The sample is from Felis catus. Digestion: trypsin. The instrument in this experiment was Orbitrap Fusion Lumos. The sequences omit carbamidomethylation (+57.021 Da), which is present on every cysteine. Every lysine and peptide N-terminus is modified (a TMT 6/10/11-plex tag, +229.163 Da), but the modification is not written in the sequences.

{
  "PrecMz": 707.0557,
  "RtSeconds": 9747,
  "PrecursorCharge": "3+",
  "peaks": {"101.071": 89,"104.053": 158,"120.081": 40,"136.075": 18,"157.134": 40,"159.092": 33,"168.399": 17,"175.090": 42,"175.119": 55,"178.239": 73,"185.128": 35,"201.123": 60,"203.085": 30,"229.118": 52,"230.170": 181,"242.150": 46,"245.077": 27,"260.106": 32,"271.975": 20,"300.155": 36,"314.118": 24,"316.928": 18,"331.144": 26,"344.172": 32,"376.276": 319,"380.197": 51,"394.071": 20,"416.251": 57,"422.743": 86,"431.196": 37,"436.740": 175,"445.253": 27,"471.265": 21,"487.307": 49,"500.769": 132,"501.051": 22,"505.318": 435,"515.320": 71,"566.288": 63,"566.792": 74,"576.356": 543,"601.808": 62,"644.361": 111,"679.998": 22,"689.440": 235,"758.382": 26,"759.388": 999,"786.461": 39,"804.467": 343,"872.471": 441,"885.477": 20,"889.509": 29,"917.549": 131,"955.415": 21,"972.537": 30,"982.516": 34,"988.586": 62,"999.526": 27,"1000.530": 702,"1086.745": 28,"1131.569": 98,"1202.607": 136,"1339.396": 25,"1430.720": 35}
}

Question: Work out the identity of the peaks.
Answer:
m/z 101.071: Imm-Q
m/z 104.053: Imm-M
m/z 157.134: int. AI-CO
m/z 159.092: Imm-W
m/z 175.090: int. MA-CO
m/z 185.128: int. AI
m/z 201.123: int. VE-CO
m/z 203.085: int. MA
m/z 229.118: int. VE
m/z 230.170: intact tag
m/z 242.150: int. IQ
m/z 245.077: int. ED
m/z 260.106: int. QM
m/z 300.155: int. AID
m/z 331.144: int. QMA
m/z 376.276: y1
m/z 416.251: b1
m/z 431.196: int. MAID
m/z 487.307: y2-H2O
m/z 505.318: y2
m/z 515.320: b2
m/z 576.356: y3
m/z 644.361: b3
m/z 689.440: y4
m/z 759.388: b4
m/z 786.461: y5-H2O
m/z 804.467: y5
m/z 872.471: b5
m/z 917.549: y6
m/z 972.537: a6
m/z 982.516: b6-H2O
m/z 988.586: y7
m/z 1000.530: b6
m/z 1131.569: b7
m/z 1202.607: b8
m/z 1430.720: b10

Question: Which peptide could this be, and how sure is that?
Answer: WVEDIQMAIDLAEK
Probability: 0.99
Other possibilities: -

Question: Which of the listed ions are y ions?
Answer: y1, y2, y3, y4, y5, y6 and y7.

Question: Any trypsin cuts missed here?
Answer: None were missed.